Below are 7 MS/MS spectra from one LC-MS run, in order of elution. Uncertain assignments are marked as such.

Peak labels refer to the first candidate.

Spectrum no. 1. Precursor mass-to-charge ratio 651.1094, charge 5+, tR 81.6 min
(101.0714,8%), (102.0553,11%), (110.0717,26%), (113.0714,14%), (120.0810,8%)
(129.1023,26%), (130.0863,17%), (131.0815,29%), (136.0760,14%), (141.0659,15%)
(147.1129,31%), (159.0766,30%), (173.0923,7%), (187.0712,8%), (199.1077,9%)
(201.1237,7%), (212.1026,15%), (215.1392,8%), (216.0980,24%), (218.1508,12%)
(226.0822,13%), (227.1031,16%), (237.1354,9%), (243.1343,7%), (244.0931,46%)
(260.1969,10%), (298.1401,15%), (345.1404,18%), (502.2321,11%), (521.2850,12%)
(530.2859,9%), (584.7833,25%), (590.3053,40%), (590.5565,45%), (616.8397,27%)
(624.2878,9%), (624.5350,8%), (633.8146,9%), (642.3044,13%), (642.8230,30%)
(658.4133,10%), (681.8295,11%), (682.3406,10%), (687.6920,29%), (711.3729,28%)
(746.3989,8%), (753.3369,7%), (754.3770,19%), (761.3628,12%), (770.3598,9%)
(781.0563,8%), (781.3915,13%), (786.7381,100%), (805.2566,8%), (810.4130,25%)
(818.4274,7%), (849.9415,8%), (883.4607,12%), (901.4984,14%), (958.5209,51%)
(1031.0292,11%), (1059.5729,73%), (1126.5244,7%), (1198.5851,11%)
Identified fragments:
147.1129 y1 +K
218.1508 y2 +A
746.3989 y7
883.4607 y8 +H
616.8397 y11++ +VHI
849.9415 y15++
1031.0292 y18++ +PQH
687.6920 y18+++
711.3729 y19+++ +A
754.3770 y20+++ +E
786.7381 y21+++ +P
810.4130 y22+++ +A
159.0766 b2 +GT
345.1404 b4 +AD
129.1023 y1-H2O
130.0863 y1-NH3
201.1237 y2-NH3
141.0659 b2-H2O
212.1026 b3-H2O
805.2566 b8-H2O
131.0815 a2
173.0923 internal TA
187.0712 internal AD
199.1077 internal PE-CO
227.1031 internal PE
237.1354 internal VH
298.1401 internal APE
101.0714 Imm-Q
102.0553 Imm-E
110.0717 Imm-H
Leading candidate: GTADSDEM(ox)APEAPQHTHIDVHIHQESALAK (confidence 90%)
Theoretical neutral mass: 3250.4949 Da
Observed mass: 3250.511 Da

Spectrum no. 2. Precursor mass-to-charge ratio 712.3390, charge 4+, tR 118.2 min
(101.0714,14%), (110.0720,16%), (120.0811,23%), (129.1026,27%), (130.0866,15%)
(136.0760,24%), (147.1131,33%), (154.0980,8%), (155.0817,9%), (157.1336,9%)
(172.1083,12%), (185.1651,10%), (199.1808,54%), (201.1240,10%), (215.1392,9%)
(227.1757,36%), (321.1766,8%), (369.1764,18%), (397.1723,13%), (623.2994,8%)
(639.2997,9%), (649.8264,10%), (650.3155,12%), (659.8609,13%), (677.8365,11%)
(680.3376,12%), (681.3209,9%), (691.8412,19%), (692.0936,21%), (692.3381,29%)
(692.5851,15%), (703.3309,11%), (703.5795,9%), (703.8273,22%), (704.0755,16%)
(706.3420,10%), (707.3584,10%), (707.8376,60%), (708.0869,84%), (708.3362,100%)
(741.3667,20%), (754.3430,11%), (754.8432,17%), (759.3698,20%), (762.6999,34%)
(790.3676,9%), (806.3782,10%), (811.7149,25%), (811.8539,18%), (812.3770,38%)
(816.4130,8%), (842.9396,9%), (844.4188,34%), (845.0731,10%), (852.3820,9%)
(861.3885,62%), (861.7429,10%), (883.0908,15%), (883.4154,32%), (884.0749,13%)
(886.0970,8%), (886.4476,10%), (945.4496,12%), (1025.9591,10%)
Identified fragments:
147.1131 y1 +K
321.1766 y3 +SS
762.6999 y19+++
811.7149 y20+++ +F
883.0908 y22+++ +DV
129.1026 y1-H2O
130.0866 y1-NH3
397.1723 b4-NH3
101.0714 a1
172.1083 a2
707.8376 prec-H2O++++
708.0869 prec-NH3++++
110.0720 Imm-H
120.0811 Imm-F
136.0760 Imm-Y
708.3362 prec-NH3++++ isotope
Leading candidate: QADVFPDRDHFGRTFYNQAIM(ox)SSK (confidence 60%) / anything else (confidence 40%)
Observed mass: 2845.327 Da

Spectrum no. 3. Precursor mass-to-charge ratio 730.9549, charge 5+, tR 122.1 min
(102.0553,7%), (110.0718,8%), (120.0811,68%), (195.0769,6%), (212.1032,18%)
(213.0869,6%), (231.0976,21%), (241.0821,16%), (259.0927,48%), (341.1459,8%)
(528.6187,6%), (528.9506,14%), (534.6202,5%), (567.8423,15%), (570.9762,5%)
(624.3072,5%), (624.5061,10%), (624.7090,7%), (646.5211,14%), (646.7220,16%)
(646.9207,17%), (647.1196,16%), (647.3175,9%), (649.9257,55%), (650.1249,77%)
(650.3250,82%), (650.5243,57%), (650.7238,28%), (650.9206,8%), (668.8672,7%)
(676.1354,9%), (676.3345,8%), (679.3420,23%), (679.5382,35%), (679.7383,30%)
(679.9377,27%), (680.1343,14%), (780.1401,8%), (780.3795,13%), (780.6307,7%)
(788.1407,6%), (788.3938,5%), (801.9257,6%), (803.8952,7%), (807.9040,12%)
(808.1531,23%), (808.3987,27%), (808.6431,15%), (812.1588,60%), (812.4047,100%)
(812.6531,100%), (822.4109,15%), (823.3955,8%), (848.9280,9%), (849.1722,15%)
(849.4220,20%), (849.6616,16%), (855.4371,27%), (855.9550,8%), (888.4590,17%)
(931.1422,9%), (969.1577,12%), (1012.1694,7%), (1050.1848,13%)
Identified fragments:
567.8423 y9++
668.8672 y11++ +SD
534.6202 y13+++ +QH
822.4109 y20+++
855.4371 y21+++ +V
888.4590 y22+++ +V
931.1422 y23+++ +Q
969.1577 y24+++ +N
1012.1694 y25+++ +E
1050.1848 y26+++ +N
649.9257 y27^5 +P
679.3420 y28^5 +F
259.0927 b2 +EE
241.0821 b2-H2O
102.0553 a1
231.0976 a2
341.1459 internal PNE
110.0718 Imm-H
120.0811 Imm-F
650.1249 y27^5 isotope
650.3250 y27^5 2nd isotope
650.5243 y27^5 3rd isotope
679.5382 y28^5 isotope
679.7383 y28^5 2nd isotope
679.9377 y28^5 3rd isotope
Leading candidate: EEFPNENQVVFARVDC(cam)DQHSDIAQRYRISK (confidence 90%)
Theoretical neutral mass: 3649.7332 Da
Observed mass: 3649.738 Da

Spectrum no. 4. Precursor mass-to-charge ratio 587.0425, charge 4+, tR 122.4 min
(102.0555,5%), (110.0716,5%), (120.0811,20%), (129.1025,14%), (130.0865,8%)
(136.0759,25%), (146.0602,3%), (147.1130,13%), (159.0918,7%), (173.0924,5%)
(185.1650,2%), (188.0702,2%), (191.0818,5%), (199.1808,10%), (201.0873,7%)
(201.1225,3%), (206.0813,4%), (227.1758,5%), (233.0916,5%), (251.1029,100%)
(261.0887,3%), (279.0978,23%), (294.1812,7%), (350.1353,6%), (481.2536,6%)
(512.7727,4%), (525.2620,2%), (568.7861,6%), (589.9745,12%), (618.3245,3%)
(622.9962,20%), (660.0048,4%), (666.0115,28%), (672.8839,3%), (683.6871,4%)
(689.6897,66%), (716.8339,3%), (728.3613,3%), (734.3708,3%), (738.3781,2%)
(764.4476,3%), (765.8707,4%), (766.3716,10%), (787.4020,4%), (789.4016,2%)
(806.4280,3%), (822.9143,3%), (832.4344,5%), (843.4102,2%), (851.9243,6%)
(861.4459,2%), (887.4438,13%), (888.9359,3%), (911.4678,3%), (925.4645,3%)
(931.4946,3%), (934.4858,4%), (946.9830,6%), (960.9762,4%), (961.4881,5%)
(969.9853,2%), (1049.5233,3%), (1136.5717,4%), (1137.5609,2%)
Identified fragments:
147.1130 y1 +K
294.1812 y2 +F
806.4280 y7
1049.5233 y9 +GW
1136.5717 y10 +S
568.7861 y10++
618.3245 y11++ +V
728.3613 y13++ +GY
589.9745 y16+++ +GRV
622.9962 y17+++ +V
666.0115 y18+++ +E
689.6897 y19+++ +A
279.0978 b2 +DY
350.1353 b3 +A
129.1025 y1-H2O
130.0865 y1-NH3
789.4016 y7-NH3
261.0887 b2-H2O
251.1029 a2
173.0924 internal AE-CO
201.0873 internal AE
102.0555 Imm-E
120.0811 Imm-F
136.0759 Imm-Y
159.0918 Imm-W
Leading candidate: DYAEVGRVGYVSGWGRNANFK (confidence 99%)
Theoretical neutral mass: 2344.1349 Da
Observed mass: 2344.141 Da

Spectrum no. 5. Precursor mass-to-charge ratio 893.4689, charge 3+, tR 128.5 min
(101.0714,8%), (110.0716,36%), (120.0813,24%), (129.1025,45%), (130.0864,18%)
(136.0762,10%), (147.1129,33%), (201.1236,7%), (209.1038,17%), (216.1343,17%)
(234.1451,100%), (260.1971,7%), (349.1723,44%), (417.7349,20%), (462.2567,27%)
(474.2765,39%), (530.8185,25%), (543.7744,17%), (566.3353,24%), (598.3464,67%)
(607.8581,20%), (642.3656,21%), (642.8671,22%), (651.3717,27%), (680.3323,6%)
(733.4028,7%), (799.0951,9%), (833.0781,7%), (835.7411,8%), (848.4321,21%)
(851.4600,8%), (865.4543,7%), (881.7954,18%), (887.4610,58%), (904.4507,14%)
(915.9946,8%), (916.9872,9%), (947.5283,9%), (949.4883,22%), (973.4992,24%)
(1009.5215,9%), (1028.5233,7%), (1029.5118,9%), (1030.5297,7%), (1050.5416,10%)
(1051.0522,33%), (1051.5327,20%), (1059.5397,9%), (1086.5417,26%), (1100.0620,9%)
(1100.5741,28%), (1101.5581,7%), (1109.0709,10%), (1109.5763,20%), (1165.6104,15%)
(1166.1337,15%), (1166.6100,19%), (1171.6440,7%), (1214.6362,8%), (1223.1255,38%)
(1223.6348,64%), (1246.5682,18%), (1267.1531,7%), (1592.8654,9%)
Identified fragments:
147.1129 y1 +K
234.1451 y2 +S
349.1723 y3 +D
462.2567 y4 +I
733.4028 y7 +ATV
848.4321 y8 +D
949.4883 y9 +T
1086.5417 y10 +H
543.7744 y10++
1246.5682 y11 +C(cam)
680.3323 y12++ +L
209.1038 b2 +AH
417.7349 b7++
947.5283 b8 +I
474.2765 b8++
530.8185 b9++ +I
566.3353 b10++ +A
1592.8654 b14
865.4543 b15++ +H
915.9946 b16++ +T
973.4992 b17++ +D
1059.5397 b19++ +AT
1109.0709 b20++ +V
1165.6104 b21++ +I
1223.1255 b22++ +D
129.1025 y1-H2O
130.0864 y1-NH3
216.1343 y2-H2O
607.8581 b11-H2O++
651.3717 b12-H2O++
1050.5416 b19-H2O++
1100.0620 b20-H2O++
1100.5741 b20-NH3++
1214.6362 b22-NH3++
887.4610 prec-H2O+++
201.1236 internal SL
101.0714 Imm-Q
110.0716 Imm-H
1109.5763 b20++ isotope
1223.6348 b22++ isotope
Leading candidate: AHEVRIQIIATSLC(cam)HTDATVIDSK (confidence 99%)
Theoretical neutral mass: 2677.3857 Da
Observed mass: 2677.385 Da

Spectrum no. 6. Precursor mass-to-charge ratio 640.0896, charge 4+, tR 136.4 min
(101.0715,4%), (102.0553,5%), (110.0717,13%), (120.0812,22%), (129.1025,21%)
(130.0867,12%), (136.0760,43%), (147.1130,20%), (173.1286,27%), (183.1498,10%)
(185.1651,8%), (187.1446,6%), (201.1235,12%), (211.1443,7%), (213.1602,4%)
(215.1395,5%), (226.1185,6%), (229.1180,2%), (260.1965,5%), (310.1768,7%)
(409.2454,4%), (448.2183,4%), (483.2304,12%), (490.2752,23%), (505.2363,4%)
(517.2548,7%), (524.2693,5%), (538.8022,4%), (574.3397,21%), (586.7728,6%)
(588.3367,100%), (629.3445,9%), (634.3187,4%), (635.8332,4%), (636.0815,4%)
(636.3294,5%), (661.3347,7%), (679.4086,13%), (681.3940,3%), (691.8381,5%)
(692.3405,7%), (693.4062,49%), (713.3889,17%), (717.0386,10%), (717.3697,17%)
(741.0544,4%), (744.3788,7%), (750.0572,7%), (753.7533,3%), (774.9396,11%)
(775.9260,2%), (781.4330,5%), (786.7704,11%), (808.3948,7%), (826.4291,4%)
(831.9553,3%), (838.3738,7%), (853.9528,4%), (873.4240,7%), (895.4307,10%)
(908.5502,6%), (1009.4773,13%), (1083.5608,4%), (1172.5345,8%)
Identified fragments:
147.1130 y1 +K
310.1768 y2 +Y
409.2454 y3 +V
524.2693 y4 +D
661.3347 y5 +H
808.3948 y6 +F
895.4307 y7 +S
448.2183 y7++
1009.4773 y8 +N
505.2363 y8++
1172.5345 y9 +Y
586.7728 y9++
691.8381 y11++ +PL
483.2304 b4
490.2752 b9++
538.8022 b10++ +P
588.3367 b11++ +V
693.4062 b13++ +PL
774.9396 b14++ +Y
831.9553 b15++ +N
717.0386 b19+++
750.0572 b20+++ +V
129.1025 y1-H2O
130.0867 y1-NH3
634.3187 y10-H2O++
635.8332 prec-NH3++++
183.1498 internal PL-CO
211.1443 internal PL
110.0717 Imm-H
120.0812 Imm-F
136.0760 Imm-Y
636.0815 prec-NH3++++ isotope
636.3294 prec-NH3++++ 2nd isotope
692.3405 y11++ isotope
717.3697 b19+++ isotope
Leading candidate: RNPN(deam)GIRVAPVPLYNSFHDVYK (confidence 85%) / RN(deam)PNGIRVAPVPLYNSFHDVYK (confidence 15%)
The doubt is over which residue is modified.
Theoretical neutral mass: 2556.3237 Da
Observed mass: 2556.329 Da

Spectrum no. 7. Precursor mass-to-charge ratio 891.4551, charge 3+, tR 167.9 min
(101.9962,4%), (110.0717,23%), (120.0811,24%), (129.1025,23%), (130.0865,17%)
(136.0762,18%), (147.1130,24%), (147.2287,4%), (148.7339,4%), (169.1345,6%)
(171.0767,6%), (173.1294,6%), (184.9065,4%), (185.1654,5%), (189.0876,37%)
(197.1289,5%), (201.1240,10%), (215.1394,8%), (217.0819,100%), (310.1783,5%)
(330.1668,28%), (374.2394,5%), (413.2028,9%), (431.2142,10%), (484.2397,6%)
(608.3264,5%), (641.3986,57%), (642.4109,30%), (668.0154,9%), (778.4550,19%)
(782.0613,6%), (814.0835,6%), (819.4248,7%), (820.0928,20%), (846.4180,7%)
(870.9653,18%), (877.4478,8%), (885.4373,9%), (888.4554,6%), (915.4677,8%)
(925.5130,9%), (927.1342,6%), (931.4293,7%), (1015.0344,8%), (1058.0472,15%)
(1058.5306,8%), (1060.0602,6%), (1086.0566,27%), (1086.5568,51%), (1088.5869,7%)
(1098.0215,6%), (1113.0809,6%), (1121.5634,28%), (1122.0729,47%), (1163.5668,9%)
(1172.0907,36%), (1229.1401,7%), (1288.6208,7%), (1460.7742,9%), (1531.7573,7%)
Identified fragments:
147.1130 y1 +K
374.2394 y3 +NL
641.3986 y6 +PGI
778.4550 y7 +H
925.5130 y8 +F
1088.5869 y9 +Y
1460.7742 y13
1086.0566 y20++
1121.5634 y21++ +A
1172.0907 y22++ +T
819.4248 y23+++ +L
217.0819 b2 +SE
330.1668 b3 +L
431.2142 b4 +T
129.1025 y1-H2O
130.0865 y1-NH3
1163.5668 y22-NH3++
413.2028 b4-H2O
484.2397 b5-H2O
189.0876 a2
885.4373 prec-H2O+++
197.1289 internal LT-H2O
215.1394 internal LT
110.0717 Imm-H
120.0811 Imm-F
136.0762 Imm-Y
1086.5568 y20++ isotope
1122.0729 y21++ isotope
Leading candidate: SELTAGSTWHAAGLTTYFHPGINLK (confidence 90%)
Theoretical neutral mass: 2671.3395 Da
Observed mass: 2671.343 Da

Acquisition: This one is from Homo sapiens. Cleaved with trypsin. Fragmentation was done with HCD.